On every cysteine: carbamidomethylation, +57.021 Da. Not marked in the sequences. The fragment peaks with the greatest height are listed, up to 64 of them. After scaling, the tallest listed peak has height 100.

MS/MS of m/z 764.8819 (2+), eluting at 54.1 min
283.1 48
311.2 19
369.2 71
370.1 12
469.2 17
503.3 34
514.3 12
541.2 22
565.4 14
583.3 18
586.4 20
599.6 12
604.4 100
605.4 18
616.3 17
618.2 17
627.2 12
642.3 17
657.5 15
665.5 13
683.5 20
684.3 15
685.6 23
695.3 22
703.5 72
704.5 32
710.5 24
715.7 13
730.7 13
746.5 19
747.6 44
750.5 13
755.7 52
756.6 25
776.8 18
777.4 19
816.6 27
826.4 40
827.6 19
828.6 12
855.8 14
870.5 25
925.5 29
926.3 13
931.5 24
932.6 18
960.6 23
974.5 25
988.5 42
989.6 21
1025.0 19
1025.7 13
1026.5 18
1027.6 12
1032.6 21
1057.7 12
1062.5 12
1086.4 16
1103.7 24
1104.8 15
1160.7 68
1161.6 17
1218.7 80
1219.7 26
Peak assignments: a2 at 283.1, b2 at 311.2, y5 at 503.3, b4 at 541.2, y6-H2O at 586.4, y6 at 604.4, y6 isotope at 605.4, y13++ at 683.5, b6-H2O at 695.3, y7 at 703.5, y7 isotope at 704.5, precursor-H2O++ at 755.7, y8 at 816.6, b7 at 826.4, b8 at 925.5, b8 isotope at 926.3, y9 at 931.5, y9 isotope at 932.6, y10 at 988.5, y10 isotope at 989.6, b9 at 1026.5, b9 isotope at 1027.6, y11 at 1103.7, y11 isotope at 1104.8, y12 at 1218.7, y12 isotope at 1219.7
Best candidate: YFN(deam)DGDIVTGTVVK
Posterior probability: 98%
Calculated monoisotopic mass: 1527.7457 Da
Bond coverage: 9 of 13
Protein match: Small ribosomal subunit protein bS1 (rpsA, U1GH13)
Organism: Cutibacterium granulosum
Order taken from the database: G10-K14

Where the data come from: Organism(s): Cutibacterium granulosum DSM 20700. Protein cleavage by trypsin. The fragmentation method was CID, and the measurements were made on Orbitrap Fusion Lumos. Low-resolution MS/MS; allow 0.5 m/z on fragment masses.